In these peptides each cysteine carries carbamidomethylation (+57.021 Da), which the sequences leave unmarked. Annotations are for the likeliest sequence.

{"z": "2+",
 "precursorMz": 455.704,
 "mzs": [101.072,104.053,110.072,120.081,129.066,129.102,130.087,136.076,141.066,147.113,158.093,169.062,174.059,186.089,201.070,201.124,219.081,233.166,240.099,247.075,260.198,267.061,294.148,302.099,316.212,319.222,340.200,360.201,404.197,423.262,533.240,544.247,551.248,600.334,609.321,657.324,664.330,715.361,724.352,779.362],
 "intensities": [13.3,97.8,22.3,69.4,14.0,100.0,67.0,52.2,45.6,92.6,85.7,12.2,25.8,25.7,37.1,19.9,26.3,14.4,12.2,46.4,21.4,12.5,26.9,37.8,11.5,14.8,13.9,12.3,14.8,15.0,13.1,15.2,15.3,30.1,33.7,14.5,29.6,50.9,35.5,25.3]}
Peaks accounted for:
| m/z | ion |
|---|---|
| 147.113 | y1 +K |
| 294.148 | y2 +M[Oxidation] |
| 551.248 | y4 +EQ |
| 664.330 | y5 +L |
| 779.362 | y6 +D |
| 247.075 | b2 +MD |
| 129.102 | y1-H2O |
| 130.087 | y1-NH3 |
| 404.197 | y3-H2O |
| 533.240 | y4-H2O |
| 600.334 | y5-CH4SO |
| 715.361 | y6-CH4SO |
| 219.081 | a2 |
| 101.072 | Imm-Q |
| 104.053 | Imm-M |
Top hit: MDLEQM[Oxidation]K
Est. probability: 0.99
Other candidates: none close
PTMs: oxidation on M6 | Formula: C36H63N9O14S2 | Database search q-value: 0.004 | Precursor neutral mass: 909.393 Da | Order not shown by the fragments: E4-Q5

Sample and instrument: Cleaved with trypsin. Data acquired on Q Exactive. Processing: isotope clusters collapsed and converted to charge 1; other peaks left as measured.